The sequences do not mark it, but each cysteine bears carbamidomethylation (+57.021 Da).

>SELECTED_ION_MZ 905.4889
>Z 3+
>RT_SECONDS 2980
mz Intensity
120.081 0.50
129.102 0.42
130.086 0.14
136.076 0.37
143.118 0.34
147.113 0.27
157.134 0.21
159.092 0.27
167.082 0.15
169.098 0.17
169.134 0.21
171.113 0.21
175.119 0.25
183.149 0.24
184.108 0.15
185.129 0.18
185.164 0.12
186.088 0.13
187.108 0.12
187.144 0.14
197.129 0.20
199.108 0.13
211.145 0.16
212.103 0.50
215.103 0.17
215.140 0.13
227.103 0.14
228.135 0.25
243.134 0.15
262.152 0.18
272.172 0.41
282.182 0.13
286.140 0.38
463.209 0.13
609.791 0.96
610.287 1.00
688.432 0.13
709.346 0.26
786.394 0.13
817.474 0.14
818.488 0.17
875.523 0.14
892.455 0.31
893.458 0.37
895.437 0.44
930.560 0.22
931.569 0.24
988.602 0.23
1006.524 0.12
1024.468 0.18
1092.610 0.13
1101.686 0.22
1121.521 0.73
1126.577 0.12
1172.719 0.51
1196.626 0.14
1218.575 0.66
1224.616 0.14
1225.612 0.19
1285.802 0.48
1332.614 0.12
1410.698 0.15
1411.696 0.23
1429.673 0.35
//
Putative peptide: GIGLGLVQHLLALPNPPEWVFAGCR - 0.99
Mods: only the fixed ones
Calculated monoisotopic mass: 2713.4526 Da
Mass error: -2.9 ppm
Explained intensity: 50%
Backbone bonds with an ion: 13 of 24
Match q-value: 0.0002
Protein: C-factor (LOC415661, A0A8V0ZI86)
Protein's organism: Gallus gallus
Neutral mass: 2713.445 Da
Order not shown by the fragments: G1-I2, L4-L10, E18-W19, V20-F21, A22-C24
Peak labels:
- 120.081: imm F
- 143.118: a2
- 157.134: int(LA-CO)
- 159.092: imm W
- 171.113: b2
- 175.119: y1
- 183.149: int(LP-CO)
- 184.108: int(PN-CO)
- 185.129: int(LA)
- 199.108: int(PE-CO)
- 211.145: int(LP)
- 212.103: int(PN)
- 227.103: int(PE)
- 228.135: b3
- 282.182: int(ALP)
- 463.209: y4
- 609.791: y10++
- 709.346: y6
- 988.602: b10
- 1024.468: y8
- 1101.686: b11
- 1121.521: y9
- 1172.719: b12
- 1218.575: y10
- 1285.802: b13
- 1332.614: y11
- 1429.673: y12

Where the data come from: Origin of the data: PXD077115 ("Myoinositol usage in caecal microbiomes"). The sample derives from Gallus gallus. Sample conditions: material: enrichment culture cell pellet from caecal digesta; treatment: 13C-labelled myo-inositol, 1 mM; dose: 1 mM; time: 8 hour incubation; medium: anaerobic minimal medium, 39 °C. Protease for the digest: trypsin. Data were collected with HCD fragmentation on Q Exactive HF.